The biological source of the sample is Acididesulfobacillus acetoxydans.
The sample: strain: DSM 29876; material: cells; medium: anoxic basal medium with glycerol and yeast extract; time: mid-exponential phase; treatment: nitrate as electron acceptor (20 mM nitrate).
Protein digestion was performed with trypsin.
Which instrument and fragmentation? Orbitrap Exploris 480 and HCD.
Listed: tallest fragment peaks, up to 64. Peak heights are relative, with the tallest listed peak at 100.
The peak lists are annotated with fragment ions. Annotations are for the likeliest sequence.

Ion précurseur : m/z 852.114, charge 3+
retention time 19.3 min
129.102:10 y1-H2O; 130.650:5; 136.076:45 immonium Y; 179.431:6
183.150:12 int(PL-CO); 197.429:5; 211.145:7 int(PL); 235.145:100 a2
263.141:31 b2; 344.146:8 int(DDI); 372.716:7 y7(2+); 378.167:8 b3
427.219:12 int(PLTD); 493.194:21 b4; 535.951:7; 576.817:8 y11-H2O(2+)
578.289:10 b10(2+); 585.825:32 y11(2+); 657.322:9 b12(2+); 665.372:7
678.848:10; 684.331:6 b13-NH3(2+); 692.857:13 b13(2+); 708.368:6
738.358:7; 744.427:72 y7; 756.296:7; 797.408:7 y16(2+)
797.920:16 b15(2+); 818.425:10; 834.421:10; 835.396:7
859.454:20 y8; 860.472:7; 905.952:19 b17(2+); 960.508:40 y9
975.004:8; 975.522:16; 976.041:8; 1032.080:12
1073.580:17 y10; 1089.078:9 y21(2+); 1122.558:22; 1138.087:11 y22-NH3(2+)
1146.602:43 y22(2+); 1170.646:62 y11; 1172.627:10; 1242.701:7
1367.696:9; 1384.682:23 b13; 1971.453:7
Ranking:
1) YVDDINLKHGASAPLTDPTTQAVK, probability 90%
Formula: C112H180N30O38; Calculated mass: 2553.3075 Da; From protein: HI0933 protein (DEACI_2484, A0A8S0W406); Position in protein: 112-135; Taxon: Acididesulfobacillus acetoxydans; Residues the ladder does not order: Y1-V2, I5-K8, H9-G10, A11-S12, P18-K24